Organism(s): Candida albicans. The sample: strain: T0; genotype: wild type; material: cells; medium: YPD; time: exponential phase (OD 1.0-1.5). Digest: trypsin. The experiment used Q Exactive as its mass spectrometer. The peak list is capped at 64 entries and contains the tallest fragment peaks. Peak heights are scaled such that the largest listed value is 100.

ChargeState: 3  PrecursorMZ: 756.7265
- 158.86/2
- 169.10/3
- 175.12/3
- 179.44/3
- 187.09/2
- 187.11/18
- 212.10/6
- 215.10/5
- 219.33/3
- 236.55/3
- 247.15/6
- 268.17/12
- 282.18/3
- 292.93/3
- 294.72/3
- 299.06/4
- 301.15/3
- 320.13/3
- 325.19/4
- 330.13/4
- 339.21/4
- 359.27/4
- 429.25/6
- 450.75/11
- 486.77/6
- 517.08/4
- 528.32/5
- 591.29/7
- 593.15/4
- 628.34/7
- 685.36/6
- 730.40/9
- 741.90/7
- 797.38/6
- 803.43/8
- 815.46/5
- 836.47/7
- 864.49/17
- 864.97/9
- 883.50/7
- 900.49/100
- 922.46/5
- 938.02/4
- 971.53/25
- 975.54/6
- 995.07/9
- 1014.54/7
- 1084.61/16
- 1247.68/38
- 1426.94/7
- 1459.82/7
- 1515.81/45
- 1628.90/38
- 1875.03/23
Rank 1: DVDGPNPNLVYIAPSGVQKER
Reliability: highly likely
Mass error: +1.3 ppm | Protein's organism: Candida albicans | Precursor neutral mass: 2267.158 Da
Annotation: 169.10 internal AP; 175.12 y1; 187.11 a2; 212.10 internal PN; 215.10 b2; 325.19 internal PNL; 330.13 b3; 450.75 y8 2+; 803.43 y7; 900.49 y8; 971.53 y9; 1084.61 y10; 1247.68 y11; 1459.82 y13